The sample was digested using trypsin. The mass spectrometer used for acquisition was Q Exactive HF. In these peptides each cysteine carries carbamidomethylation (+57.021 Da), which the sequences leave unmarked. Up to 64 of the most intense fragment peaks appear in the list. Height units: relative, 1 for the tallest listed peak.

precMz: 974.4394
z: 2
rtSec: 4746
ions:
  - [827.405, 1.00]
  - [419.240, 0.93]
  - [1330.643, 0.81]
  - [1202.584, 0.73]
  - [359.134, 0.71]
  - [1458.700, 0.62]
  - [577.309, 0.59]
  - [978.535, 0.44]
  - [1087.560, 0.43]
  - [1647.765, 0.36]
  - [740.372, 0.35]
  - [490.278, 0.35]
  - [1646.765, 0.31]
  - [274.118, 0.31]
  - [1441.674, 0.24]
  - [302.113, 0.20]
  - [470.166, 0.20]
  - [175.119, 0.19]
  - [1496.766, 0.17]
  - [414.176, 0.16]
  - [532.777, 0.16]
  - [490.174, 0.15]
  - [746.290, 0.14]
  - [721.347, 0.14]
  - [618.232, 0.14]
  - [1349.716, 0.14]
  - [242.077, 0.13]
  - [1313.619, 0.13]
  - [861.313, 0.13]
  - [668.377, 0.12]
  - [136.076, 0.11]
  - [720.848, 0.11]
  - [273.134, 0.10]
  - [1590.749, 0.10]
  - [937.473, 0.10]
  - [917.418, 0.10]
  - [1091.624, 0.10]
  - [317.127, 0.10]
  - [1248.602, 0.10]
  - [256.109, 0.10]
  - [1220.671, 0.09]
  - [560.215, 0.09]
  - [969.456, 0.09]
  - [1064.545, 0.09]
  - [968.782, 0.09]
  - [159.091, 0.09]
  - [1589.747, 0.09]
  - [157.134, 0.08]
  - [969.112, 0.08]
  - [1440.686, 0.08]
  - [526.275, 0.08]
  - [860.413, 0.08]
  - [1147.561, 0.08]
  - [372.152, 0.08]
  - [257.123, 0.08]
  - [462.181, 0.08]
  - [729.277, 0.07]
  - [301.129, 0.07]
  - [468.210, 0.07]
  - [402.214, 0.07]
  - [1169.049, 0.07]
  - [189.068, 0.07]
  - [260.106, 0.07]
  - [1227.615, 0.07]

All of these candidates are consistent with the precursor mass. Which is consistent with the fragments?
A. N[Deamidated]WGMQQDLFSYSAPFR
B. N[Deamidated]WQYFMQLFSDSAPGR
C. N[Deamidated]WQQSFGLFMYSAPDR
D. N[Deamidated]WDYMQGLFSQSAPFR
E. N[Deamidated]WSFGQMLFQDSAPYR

A (N[Deamidated]WGMQQDLFSYSAPFR).

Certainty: 95%
Fragment assignments: 136.076 -> imm(Y), 159.091 -> imm(W), 175.119 -> y1, 189.068 -> int. GM, 257.123 -> int. QQ, 260.106 -> int. MQ, 274.118 -> a2, 302.113 -> b2, 317.127 -> int. GMQ, 359.134 -> b3, 372.152 -> int. QQD, 402.214 -> y3-NH3, 419.240 -> y3, 462.181 -> a4, 490.174 -> b4, 490.278 -> y4, 577.309 -> y5, 618.232 -> b5, 720.848 -> y12-H2O^2, 721.347 -> y12-NH3^2, 740.372 -> y6, 746.290 -> b6, 827.405 -> y7, 861.313 -> b7, 1087.560 -> y9, 1202.584 -> y10, 1313.619 -> y11-NH3, 1330.643 -> y11, 1440.686 -> y12-H2O, 1441.674 -> y12-NH3, 1458.700 -> y12, 1589.747 -> y13, 1590.749 -> y13 M+1, 1646.765 -> y14, 1647.765 -> y14 M+1